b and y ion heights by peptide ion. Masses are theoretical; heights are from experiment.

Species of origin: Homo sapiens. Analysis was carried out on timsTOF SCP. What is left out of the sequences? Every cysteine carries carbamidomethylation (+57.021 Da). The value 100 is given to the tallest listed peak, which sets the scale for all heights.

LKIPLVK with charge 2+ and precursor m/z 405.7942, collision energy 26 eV
* mz[242.1863] = 35 b2
* mz[246.1812] = 77 y2
* mz[355.2704] = 21 b3
* mz[359.2653] = 20 y3
* mz[452.3231] = 22 b4
* mz[456.3181] = 100 y4
* mz[569.4021] = 79 y5
* mz[664.4756] = 28 b6
* mz[697.4971] = 28 y6

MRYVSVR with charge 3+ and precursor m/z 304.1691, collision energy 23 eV
* mz[288.1489] = 62 b2
* mz[361.2194] = 100 y3
* mz[390.2298] = 46 y6 2+
* mz[451.2122] = 43 b3
* mz[460.2878] = 18 y4
* mz[550.2806] = 59 b4
* mz[623.3511] = 32 y5

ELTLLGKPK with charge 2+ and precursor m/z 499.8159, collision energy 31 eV
* mz[243.1339] = 17 b2
* mz[244.1656] = 26 y2
* mz[344.1816] = 14 b3
* mz[372.2605] = 15 y3
* mz[429.2820] = 32 y4
* mz[457.2657] = 1 b4
* mz[542.3661] = 100 y5
* mz[570.3497] = 8 b5
* mz[655.4501] = 37 y6
* mz[756.4978] = 27 y7
* mz[869.5818] = 16 y8

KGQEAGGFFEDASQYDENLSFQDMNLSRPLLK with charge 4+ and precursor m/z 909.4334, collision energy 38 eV
* mz[314.1823] = 37 b3
* mz[413.7791] = 38 y7 2+
* mz[443.2249] = 53 b4
* mz[461.7245] = 57 b9 2+
* mz[470.3337] = 23 y4
* mz[514.2620] = 33 b5
* mz[526.2458] = 27 b10 2+
* mz[571.2834] = 19 b6
* mz[583.7593] = 100 b11 2+
* mz[619.2778] = 40 b12 2+
* mz[626.4348] = 16 y5
* mz[628.3049] = 27 b7
* mz[662.7938] = 46 b13 2+
* mz[713.4669] = 27 y6
* mz[726.8231] = 32 b14 2+
* mz[731.3978] = 24 y12 2+
* mz[774.9138] = 30 y13 2+
* mz[775.3734] = 32 b8
* mz[808.3548] = 35 b15 2+
* mz[826.5509] = 31 y7
* mz[831.4558] = 30 y14 2+
* mz[865.8683] = 14 b16 2+
* mz[888.4773] = 43 y15 2+
* mz[922.4418] = 21 b9
* mz[952.9986] = 49 y16 2+
* mz[1010.5120] = 45 y17 2+
* mz[1051.4844] = 8 b10
* mz[1092.0437] = 31 y18 2+
* mz[1156.0730] = 23 y19 2+
* mz[1166.5112] = 19 b11
* mz[1199.5890] = 29 y20 2+
* mz[1237.5483] = 26 b12

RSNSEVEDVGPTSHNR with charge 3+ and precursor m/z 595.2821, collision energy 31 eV
* mz[289.1619] = 30 y2
* mz[337.1668] = 100 b6 2+
* mz[426.2208] = 78 y3
* mz[459.2016] = 83 b8 2+
* mz[513.2528] = 92 y4
* mz[574.2579] = 83 b5
* mz[614.3005] = 22 y5
* mz[673.3264] = 64 b6
* mz[711.3533] = 75 y6
* mz[768.3748] = 46 y7
* mz[802.3690] = 40 b7
* mz[867.4431] = 35 y8
* mz[917.3959] = 35 b8
* mz[982.4701] = 57 y9
* mz[1073.4858] = 90 b10
* mz[1111.5127] = 77 y10

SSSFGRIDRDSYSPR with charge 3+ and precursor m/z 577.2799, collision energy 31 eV
* mz[272.1717] = 38 y2
* mz[359.2037] = 6 y3
* mz[440.7172] = 100 y7 2+
* mz[466.1932] = 57 b5
* mz[522.2671] = 49 y4
* mz[554.7727] = 62 y9 2+
* mz[561.2703] = 78 b10 2+
* mz[604.7864] = 47 b11 2+
* mz[609.2991] = 33 y5
* mz[622.2944] = 53 b6
* mz[686.3180] = 49 b12 2+
* mz[724.3260] = 40 y6
* mz[729.8340] = 58 b13 2+
* mz[735.3784] = 28 b7
* mz[778.3604] = 20 b14 2+
* mz[778.3842] = 66 y13 2+
* mz[850.4053] = 24 b8

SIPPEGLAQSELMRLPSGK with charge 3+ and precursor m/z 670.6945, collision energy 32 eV
* mz[291.1663] = 69 y3
* mz[388.2191] = 86 y4
* mz[501.3031] = 49 y5
* mz[559.3054] = 100 y10 2+
* mz[694.3770] = 28 b7
* mz[743.9059] = 84 y14 2+
* mz[788.4447] = 33 y7
* mz[808.4272] = 75 y15 2+
* mz[856.9536] = 63 y16 2+
* mz[901.5288] = 25 y8
* mz[905.4800] = 48 y17 2+
* mz[1117.6034] = 35 y10

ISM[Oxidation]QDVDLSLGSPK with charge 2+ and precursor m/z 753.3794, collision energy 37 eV
* mz[331.1976] = 91 y3
* mz[348.1588] = 49 b3
* mz[388.2191] = 51 y4
* mz[476.2173] = 80 b4
* mz[501.3031] = 61 y5
* mz[588.3351] = 55 y6
* mz[591.2443] = 52 b5
* mz[690.3127] = 100 b6
* mz[701.4192] = 71 y7
* mz[805.3397] = 57 b7
* mz[816.4462] = 21 y8
* mz[918.4237] = 41 b8
* mz[1030.5415] = 35 y10
* mz[1158.6001] = 49 y11